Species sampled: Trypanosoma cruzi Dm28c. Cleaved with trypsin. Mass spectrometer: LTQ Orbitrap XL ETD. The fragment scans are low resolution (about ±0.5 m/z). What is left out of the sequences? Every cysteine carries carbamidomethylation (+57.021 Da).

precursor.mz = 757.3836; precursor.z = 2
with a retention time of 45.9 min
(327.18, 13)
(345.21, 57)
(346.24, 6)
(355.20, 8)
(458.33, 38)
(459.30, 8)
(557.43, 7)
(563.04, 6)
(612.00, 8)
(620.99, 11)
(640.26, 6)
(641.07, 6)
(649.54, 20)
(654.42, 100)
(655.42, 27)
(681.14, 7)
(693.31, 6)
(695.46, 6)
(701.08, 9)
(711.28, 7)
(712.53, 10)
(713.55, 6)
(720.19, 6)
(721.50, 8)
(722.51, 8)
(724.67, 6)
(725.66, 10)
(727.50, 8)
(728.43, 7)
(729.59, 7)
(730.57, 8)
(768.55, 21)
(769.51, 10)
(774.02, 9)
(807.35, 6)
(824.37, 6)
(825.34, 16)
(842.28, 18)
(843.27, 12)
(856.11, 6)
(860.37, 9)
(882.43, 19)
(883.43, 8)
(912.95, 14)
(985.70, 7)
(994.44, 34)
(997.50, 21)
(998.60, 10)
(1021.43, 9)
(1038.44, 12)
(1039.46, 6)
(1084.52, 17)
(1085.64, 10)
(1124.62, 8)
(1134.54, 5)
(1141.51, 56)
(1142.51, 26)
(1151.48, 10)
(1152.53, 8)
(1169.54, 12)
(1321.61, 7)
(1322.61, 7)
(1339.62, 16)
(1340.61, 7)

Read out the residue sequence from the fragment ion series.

Precursor m/z = 757.3836, charge = 2+, neutral mass = 1512.753 Da.

y ions: C-terminus first, starting mass water plus a proton (19.018):
y? 345.21: +326.19 = tentatively Y + Y
y? 458.33: +113.12 = L/I
y? 557.43: +99.10 = V
y? 654.42: +96.99 = P
y? 768.55: +114.13 = N
y? 882.43: +113.88 = N
y? 997.50: +115.07 = D
y? 1084.52: +87.02 = S
y? 1141.51: +56.99 = G
What is left from the last y ion to MH+: 372.25 = tentatively W + W

Take a proton (1.007) as the start and read the b series from the N-terminus:
b? 860.37: +859.36 = residues not identified by this step
b? 1169.54: +309.17 = residues not identified by this step
b? 1339.62: +170.08 = a gap (could be A + V, or G + L/I, in either order)
MH+ minus water minus the last b ion: 156.13 = R

From these steps alone: [372.25]GSDNNPVL[170.08]R. Any L could be I.

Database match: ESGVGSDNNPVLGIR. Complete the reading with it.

The gap of 372.25 is ESGV, calculated 372.164.
The gap of 170.08 is GI, calculated 170.106.
Total: 1512.753 Da calculated, 1512.753 Da from the precursor.

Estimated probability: 0.99
Fragment ions:
- y3-H2O, 327.18
- y3, 345.21
- b4-H2O, 355.20
- y4, 458.33
- y4 iso1, 459.30
- y5, 557.43
- y12-H2O^2, 612.00
- y12^2, 620.99
- y13^2, 649.54
- y6, 654.42
- y6 iso1, 655.42
- y7, 768.55
- y7 iso1, 769.51
- b9-H2O, 842.28
- b9, 860.37
- y8, 882.43
- y8 iso1, 883.43
- y9, 997.50
- y9 iso1, 998.60
- b11-H2O, 1038.44
- y10, 1084.52
- y10 iso1, 1085.64
- y11-NH3, 1124.62
- y11, 1141.51
- y11 iso1, 1142.51
- b12-H2O, 1151.48
- b12, 1169.54
- b14-H2O, 1321.61
- b14, 1339.62
- b14 iso1, 1340.61